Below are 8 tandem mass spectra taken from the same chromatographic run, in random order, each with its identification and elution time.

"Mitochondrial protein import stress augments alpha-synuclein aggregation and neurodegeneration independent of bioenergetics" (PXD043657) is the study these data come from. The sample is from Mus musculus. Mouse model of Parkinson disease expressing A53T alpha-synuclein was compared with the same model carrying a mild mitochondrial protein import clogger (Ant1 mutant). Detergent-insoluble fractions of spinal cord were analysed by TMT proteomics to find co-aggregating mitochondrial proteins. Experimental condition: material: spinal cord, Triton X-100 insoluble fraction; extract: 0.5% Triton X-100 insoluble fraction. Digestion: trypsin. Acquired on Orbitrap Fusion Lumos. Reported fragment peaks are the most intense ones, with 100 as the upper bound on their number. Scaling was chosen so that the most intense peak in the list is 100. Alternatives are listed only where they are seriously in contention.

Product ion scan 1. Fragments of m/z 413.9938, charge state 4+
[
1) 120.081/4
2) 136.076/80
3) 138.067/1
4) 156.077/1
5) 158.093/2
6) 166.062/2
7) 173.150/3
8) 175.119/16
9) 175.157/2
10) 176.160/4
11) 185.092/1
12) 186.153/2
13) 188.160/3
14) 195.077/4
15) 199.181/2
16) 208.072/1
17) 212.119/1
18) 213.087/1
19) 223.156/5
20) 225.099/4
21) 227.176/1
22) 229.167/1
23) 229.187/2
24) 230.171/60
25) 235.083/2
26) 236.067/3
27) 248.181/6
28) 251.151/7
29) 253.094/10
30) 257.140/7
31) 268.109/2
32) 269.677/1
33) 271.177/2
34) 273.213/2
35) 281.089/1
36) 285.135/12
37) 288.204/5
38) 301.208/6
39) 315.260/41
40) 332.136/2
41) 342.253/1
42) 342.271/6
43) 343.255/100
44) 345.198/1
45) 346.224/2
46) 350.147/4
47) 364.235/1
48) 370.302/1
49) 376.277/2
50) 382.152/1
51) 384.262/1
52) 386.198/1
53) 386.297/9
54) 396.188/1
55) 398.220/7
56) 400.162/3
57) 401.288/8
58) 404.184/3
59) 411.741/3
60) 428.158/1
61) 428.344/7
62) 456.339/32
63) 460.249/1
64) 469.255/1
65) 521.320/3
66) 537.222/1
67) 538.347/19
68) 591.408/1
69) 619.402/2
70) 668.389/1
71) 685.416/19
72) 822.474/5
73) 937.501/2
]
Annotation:
| m/z | ion |
|---|---|
| 175.119 | y1 +R |
| 288.204 | y2 +L |
| 401.288 | y3 +L |
| 538.347 | y4 +H |
| 269.677 | y4(2+) |
| 685.416 | y5 +F |
| 822.474 | y6 +H |
| 411.741 | y6(2+) |
| 937.501 | y7 +D |
| 469.255 | y7(2+) |
| 343.255 | b1 +(tmt)-L |
| 456.339 | b2 +L |
| 619.402 | b3 +Y |
| 158.093 | y1-17 |
| 271.177 | y2-17 |
| 384.262 | y3-17 |
| 521.320 | y4-17 |
| 668.389 | y5-17 |
| 460.249 | y7-18(2+) |
| 315.260 | a1 |
| 428.344 | a2 |
| 591.408 | a3 |
| 185.092 | int(PD-28) |
| 199.181 | int(LL-28) |
| 213.087 | int(PD) |
| 223.156 | int(HL-28) |
| 225.099 | int(DH-28) |
| 227.176 | int(LL) |
| 251.151 | int(HL) |
| 253.094 | int(DH) |
| 257.140 | int(HF-28) |
| 285.135 | int(HF) |
| 350.147 | int(PDH) |
| 364.235 | int(HLL) |
| 398.220 | int(FHL) |
| 400.162 | int(DHF) |
| 537.222 | int(DHFH) |
| 120.081 | F immonium |
| 136.076 | Y immonium |
| 230.171 | whole tag |
Matches:
- (tmt)-LLYPDHFHLLR [99%]
Retention time: 86.9 min

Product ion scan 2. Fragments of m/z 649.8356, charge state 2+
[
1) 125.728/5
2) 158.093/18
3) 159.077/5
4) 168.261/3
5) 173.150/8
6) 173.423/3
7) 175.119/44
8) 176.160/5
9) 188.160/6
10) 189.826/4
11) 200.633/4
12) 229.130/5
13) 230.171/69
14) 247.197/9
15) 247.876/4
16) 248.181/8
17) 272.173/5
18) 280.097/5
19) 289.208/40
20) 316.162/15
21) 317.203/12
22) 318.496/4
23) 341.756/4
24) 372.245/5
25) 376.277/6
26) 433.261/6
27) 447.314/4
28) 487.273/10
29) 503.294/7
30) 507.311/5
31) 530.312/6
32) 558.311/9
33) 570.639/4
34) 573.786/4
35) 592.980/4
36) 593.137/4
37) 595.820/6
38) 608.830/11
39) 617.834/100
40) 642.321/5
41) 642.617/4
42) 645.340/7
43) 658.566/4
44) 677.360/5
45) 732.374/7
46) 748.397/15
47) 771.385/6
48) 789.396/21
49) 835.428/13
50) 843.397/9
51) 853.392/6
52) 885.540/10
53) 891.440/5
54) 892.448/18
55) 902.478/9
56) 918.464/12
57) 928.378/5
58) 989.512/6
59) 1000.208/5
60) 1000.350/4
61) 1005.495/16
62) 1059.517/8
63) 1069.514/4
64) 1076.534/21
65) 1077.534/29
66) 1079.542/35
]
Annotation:
| m/z | ion |
|---|---|
| 175.119 | y1 +R |
| 503.294 | y5 |
| 677.360 | y7 +SS |
| 748.397 | y8 +A |
| 835.428 | y9 +S |
| 317.203 | b1 +(tmt)-S |
| 853.392 | b7 |
| 158.093 | y1-17 |
| 229.130 | y2-17 |
| 316.162 | y3-17 |
| 918.464 | y10-64 |
| 487.273 | b3-64 |
| 558.311 | b4-64 |
| 645.340 | b5-64 |
| 732.374 | b6-64 |
| 789.396 | b7-64 |
| 902.478 | b8-64 |
| 989.512 | b9-64 |
| 289.208 | a1 |
| 617.834 | prec-64(2+) |
| 230.171 | whole tag |
Matches:
- (tmt)-SM(ox)SASSGLSAR [99%]
Retention time: 19.4 min

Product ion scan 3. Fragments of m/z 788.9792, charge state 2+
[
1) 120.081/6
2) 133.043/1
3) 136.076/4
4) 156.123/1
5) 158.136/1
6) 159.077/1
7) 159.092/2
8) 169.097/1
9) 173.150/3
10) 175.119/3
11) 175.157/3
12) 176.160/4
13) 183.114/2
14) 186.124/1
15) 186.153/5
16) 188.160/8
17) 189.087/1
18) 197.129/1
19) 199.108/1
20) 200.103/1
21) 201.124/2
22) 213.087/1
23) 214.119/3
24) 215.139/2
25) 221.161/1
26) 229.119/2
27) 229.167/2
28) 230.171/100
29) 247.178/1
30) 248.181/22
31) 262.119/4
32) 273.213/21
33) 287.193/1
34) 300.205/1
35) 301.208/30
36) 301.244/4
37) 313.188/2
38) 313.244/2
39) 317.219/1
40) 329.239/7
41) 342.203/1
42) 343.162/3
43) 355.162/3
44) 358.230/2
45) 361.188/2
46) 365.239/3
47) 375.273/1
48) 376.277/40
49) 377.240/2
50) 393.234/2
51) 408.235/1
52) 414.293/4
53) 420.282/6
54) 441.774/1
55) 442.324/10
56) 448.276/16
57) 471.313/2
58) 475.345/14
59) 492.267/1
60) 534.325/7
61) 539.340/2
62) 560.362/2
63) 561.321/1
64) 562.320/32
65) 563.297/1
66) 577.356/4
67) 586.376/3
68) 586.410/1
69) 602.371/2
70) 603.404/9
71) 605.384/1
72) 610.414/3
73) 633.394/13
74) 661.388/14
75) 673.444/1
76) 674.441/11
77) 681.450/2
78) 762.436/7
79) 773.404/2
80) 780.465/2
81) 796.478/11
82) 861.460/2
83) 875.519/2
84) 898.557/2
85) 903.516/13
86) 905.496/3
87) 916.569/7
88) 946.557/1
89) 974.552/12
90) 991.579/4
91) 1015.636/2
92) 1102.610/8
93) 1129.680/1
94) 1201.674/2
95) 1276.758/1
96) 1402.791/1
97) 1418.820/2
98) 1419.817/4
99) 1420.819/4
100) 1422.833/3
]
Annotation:
| m/z | ion |
|---|---|
| 376.277 | y1 +K(tmt) |
| 475.345 | y2 +V |
| 603.404 | y3 +Q |
| 674.441 | y4 +A |
| 916.569 | y6 +EL |
| 1015.636 | y7 +V |
| 1129.680 | y8 +N |
| 1276.758 | y9 +F |
| 301.208 | b1 +(tmt)-A |
| 448.276 | b2 +F |
| 562.320 | b3 +N |
| 661.388 | b4 +V |
| 903.516 | b6 +EL |
| 974.552 | b7 +A |
| 1102.610 | b8 +Q |
| 1201.674 | b9 +V |
| 586.376 | y3-17 |
| 898.557 | y6-18 |
| 773.404 | b5-17 |
| 273.213 | a1 |
| 420.282 | a2 |
| 534.325 | a3 |
| 633.394 | a4 |
| 875.519 | a6 |
| 946.557 | a7 |
| 780.465 | prec-17(2+) |
| 186.124 | int(NV-28) |
| 200.103 | int(AQ) |
| 201.124 | int(VE-28) |
| 214.119 | int(NV) |
| 229.119 | int(VE) |
| 262.119 | int(FN) |
| 313.188 | int(LAQ) |
| 342.203 | int(VEL) |
| 343.162 | int(NVE) |
| 361.188 | int(FNV) |
| 120.081 | F immonium |
| 230.171 | whole tag |
Matches:
- (tmt)-AFNVELAQVK(tmt) [99%]
Retention time: 98.6 min

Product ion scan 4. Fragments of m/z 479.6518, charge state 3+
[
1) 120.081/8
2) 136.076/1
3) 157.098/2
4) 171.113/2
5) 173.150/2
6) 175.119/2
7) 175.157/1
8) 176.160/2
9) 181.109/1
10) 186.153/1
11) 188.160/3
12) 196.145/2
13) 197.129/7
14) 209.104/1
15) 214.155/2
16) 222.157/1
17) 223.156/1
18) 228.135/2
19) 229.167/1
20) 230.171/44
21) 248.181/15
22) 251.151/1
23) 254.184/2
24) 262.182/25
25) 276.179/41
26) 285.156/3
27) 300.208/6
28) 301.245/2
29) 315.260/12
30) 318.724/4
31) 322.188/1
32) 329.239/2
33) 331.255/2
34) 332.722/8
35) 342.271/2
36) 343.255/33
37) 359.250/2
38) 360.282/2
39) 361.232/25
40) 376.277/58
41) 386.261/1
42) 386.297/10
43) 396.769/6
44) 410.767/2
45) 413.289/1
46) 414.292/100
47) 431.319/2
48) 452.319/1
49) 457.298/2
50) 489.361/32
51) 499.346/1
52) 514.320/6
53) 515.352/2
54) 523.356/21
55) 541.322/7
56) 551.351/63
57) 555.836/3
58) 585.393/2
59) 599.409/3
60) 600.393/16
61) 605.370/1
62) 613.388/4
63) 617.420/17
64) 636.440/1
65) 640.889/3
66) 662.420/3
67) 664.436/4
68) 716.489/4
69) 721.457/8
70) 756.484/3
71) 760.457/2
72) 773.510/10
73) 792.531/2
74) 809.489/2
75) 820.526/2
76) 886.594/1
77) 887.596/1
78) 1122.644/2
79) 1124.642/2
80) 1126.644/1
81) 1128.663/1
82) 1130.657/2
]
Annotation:
| m/z | ion |
|---|---|
| 376.277 | y1 +K(tmt) |
| 489.361 | y2 +I |
| 617.420 | y3 +Q |
| 716.489 | y4 +V |
| 773.510 | y5 +G |
| 886.594 | y6 +L |
| 343.255 | b1 +(tmt)-L |
| 414.292 | b2 +A |
| 551.351 | b3 +H |
| 276.179 | b3(2+) |
| 664.436 | b4 +L |
| 332.722 | b4(2+) |
| 721.457 | b5 +G |
| 361.232 | b5(2+) |
| 820.526 | b6 +V |
| 410.767 | b6(2+) |
| 359.250 | y1-17 |
| 599.409 | y3-18 |
| 600.393 | y3-17 |
| 756.484 | y5-17 |
| 315.260 | a1 |
| 386.297 | a2 |
| 523.356 | a3 |
| 636.440 | a4 |
| 792.531 | a6 |
| 157.098 | int(GV) |
| 171.113 | int(LG) |
| 181.109 | int(AH-28) |
| 209.104 | int(AH) |
| 223.156 | int(HL-28) |
| 228.135 | int(VQ) |
| 251.151 | int(HL) |
| 285.156 | int(GVQ) |
| 322.188 | int(AHL) |
| 230.171 | whole tag |
| 887.596 | y6 isotope |
Matches:
- (tmt)-LAHLGVQIK(tmt) [99%]
Retention time: 75.0 min

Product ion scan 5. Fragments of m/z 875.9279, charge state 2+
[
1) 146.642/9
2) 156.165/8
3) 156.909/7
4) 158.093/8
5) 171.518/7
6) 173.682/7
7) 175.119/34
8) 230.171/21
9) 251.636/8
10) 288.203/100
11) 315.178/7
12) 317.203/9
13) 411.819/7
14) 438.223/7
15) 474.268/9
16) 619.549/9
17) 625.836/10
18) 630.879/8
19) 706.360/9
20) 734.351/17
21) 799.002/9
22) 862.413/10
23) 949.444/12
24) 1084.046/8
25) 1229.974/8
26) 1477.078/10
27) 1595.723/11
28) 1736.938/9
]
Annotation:
| m/z | ion |
|---|---|
| 175.119 | y1 +R |
| 288.203 | y2 +L |
| 474.268 | y4 +AD |
| 317.203 | b1 +(tmt)-S |
| 734.351 | b5 |
| 862.413 | b6 +Q |
| 949.444 | b7 +S |
| 158.093 | y1-17 |
| 706.360 | a5 |
| 230.171 | whole tag |
Matches:
- (tmt)-SNSSEQSQAEADLR [99%]
Retention time: 34.9 min

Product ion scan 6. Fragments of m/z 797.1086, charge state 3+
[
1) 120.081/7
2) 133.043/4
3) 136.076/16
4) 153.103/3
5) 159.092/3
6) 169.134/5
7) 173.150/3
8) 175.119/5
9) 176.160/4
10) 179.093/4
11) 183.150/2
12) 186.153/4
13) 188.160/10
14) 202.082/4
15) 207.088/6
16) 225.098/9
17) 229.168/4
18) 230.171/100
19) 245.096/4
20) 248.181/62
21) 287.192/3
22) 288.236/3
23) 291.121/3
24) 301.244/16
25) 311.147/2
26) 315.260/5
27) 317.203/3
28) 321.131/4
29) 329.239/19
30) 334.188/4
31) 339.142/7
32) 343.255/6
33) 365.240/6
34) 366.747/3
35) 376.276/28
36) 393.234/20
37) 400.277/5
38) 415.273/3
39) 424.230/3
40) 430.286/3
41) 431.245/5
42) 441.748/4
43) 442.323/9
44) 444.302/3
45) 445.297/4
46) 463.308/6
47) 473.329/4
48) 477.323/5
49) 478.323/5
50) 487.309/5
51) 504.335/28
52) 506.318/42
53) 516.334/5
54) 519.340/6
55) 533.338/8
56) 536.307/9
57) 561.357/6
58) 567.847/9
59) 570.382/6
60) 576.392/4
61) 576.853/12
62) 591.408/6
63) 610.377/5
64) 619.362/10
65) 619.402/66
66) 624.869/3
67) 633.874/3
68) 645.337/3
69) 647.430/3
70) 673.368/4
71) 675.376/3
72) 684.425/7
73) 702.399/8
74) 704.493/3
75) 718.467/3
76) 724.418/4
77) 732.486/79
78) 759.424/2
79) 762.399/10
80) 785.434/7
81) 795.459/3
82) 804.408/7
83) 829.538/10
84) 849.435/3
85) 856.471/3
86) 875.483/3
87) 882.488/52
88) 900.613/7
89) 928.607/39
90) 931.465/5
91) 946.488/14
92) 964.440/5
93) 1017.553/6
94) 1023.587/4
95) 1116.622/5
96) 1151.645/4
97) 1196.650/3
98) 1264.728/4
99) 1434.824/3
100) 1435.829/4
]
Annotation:
| m/z | ion |
|---|---|
| 376.276 | y1 +K(tmt) |
| 504.335 | y2 +Q |
| 619.362 | y3 +D |
| 393.234 | b1 +(tmt)-Y |
| 506.318 | b2 +L |
| 619.402 | b3 +I |
| 732.486 | b4 +L |
| 829.538 | b5 +P |
| 928.607 | b6 +V |
| 533.338 | b7(2+) +H |
| 576.853 | b8(2+) +S |
| 633.874 | b9(2+) +N |
| 487.309 | y2-17 |
| 702.399 | y4-64 |
| 849.435 | y5-64 |
| 946.488 | y6-64 |
| 567.847 | b8-18(2+) |
| 624.869 | b9-18(2+) |
| 365.240 | a1 |
| 478.323 | a2 |
| 591.408 | a3 |
| 704.493 | a4 |
| 900.613 | a6 |
| 321.131 | int(HSN-18) |
| 334.188 | int(PVH) |
| 339.142 | int(HSN) |
| 136.076 | Y immonium |
| 230.171 | whole tag |
Matches:
- (tmt)-YLILPVHSNIPM(ox)M(ox)DQK(tmt) [99%]
Likely also present: (tmt)-VIQNLANFSK(tmt)/2 at m/z 796.48, with b2 442.323, y2 463.308, b3 570.382, y3 610.377, b4 684.425, y4 724.418, y5 795.459
Retention time: 91.0 min

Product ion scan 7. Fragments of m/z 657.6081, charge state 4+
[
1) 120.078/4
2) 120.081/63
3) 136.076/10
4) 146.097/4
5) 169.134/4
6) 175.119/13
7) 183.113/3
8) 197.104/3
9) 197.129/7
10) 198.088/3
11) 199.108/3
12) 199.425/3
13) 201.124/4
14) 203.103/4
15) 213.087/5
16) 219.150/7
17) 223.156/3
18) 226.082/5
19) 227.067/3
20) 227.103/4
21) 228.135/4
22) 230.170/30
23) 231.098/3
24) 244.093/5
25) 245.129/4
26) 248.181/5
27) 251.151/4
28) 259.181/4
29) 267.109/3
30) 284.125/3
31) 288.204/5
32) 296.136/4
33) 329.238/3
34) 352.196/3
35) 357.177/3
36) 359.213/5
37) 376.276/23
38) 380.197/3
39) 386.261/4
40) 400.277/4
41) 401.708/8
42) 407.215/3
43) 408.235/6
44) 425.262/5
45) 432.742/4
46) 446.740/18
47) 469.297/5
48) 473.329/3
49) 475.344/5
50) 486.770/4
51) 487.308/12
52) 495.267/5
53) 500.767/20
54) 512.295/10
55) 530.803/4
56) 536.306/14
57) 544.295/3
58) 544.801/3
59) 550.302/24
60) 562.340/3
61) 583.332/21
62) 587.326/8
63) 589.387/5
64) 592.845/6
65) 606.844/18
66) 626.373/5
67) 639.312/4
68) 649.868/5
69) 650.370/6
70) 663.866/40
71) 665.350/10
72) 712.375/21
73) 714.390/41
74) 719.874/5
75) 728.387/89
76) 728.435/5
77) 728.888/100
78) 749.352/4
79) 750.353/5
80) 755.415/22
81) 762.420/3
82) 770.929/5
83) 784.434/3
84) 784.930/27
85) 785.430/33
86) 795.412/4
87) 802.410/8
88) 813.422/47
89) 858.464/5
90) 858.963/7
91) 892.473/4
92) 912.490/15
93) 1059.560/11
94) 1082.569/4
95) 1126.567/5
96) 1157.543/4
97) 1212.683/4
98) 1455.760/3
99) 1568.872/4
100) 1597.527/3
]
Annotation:
| m/z | ion |
|---|---|
| 175.119 | y1 +R |
| 288.204 | y2 +L |
| 425.262 | y3 +H |
| 512.295 | y4 +S |
| 583.332 | y5 +A |
| 712.375 | y6 +E |
| 813.422 | y7 +T |
| 407.215 | y7(2+) |
| 912.490 | y8 +V |
| 1059.560 | y9 +F |
| 359.213 | b1 +(tmt)-E |
| 587.326 | b3 +ID |
| 500.767 | b6(2+) +RQE |
| 550.302 | b7(2+) +V |
| 1212.683 | b8 +I |
| 606.844 | b8(2+) |
| 663.866 | b9(2+) +N |
| 1455.760 | b10 +E |
| 728.387 | b10(2+) |
| 784.930 | b11(2+) +L |
| 858.464 | b12(2+) +F |
| 408.235 | y3-17 |
| 495.267 | y4-17 |
| 795.412 | y7-18 |
| 1082.569 | b7-17 |
| 719.874 | b10-17(2+) |
| 183.113 | int(VT-18) |
| 201.124 | int(VT) |
| 203.103 | int(TE-28) |
| 213.087 | int(TE-18) |
| 223.156 | int(HL-28) |
| 226.082 | int(NE-18) |
| 228.135 | int(IN) |
| 231.098 | int(TE) |
| 244.093 | int(NE) |
| 251.151 | int(HL) |
| 296.136 | int(ASH) |
| 357.177 | int(QEV) |
| 120.081 | F immonium |
| 230.170 | whole tag |
| 728.888 | b10(2+) isotope |
| 785.430 | b11(2+) isotope |
| 858.963 | b12(2+) isotope |
Matches:
- (tmt)-EIDRQEVINELFVTEASHLR [99%]
Retention time: 109.0 min

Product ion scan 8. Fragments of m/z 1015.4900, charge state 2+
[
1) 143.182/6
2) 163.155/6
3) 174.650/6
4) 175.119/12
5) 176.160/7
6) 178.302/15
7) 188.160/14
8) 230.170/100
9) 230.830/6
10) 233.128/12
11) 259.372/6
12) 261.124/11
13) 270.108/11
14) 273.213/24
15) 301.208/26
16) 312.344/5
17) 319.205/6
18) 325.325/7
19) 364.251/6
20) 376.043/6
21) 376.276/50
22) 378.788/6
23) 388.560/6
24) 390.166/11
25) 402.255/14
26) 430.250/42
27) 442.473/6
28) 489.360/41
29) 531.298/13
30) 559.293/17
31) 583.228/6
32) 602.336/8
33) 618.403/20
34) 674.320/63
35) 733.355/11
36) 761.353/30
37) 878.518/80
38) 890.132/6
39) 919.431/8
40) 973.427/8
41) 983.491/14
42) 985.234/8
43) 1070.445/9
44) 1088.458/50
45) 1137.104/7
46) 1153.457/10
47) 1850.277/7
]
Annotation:
| m/z | ion |
|---|---|
| 376.276 | y1 +K(tmt) |
| 489.360 | y2 +L |
| 618.403 | y3 +E |
| 878.518 | y5 +PY |
| 301.208 | b1 +(tmt)-A |
| 430.250 | b2 +E |
| 559.293 | b3 +E |
| 674.320 | b4 +D |
| 761.353 | b5 +S |
| 973.427 | b7-64 |
| 1088.458 | b8-64 |
| 273.213 | a1 |
| 402.255 | a2 |
| 531.298 | a3 |
| 733.355 | a5 |
| 983.491 | prec-64(2+) |
| 233.128 | int(PY-28) |
| 261.124 | int(PY) |
| 390.166 | int(PYE) |
| 230.170 | whole tag |
Matches:
- (tmt)-AEEDSM(ox)EDPYELK(tmt) [99%]
Retention time: 81.4 min